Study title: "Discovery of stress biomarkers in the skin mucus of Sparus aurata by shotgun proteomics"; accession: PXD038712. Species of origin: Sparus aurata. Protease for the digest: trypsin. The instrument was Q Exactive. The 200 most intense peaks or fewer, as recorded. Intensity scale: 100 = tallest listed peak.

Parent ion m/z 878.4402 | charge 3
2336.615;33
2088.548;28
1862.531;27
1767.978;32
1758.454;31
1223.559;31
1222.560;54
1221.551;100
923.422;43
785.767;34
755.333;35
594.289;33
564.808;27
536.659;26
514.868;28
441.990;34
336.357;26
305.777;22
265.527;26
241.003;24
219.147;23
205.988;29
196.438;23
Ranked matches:
#1 LVGGNDVGIFVGGVQPNSPAYEQGMK [60%]
#2 something else [40%]
What each peak is:
| m/z | ion |
|---|---|
| 755.33 | y6 |
| 923.42 | y8 |
| 1221.55 | y11 |
| 1222.56 | y11 13C |
| 1223.56 | y11 13C2 |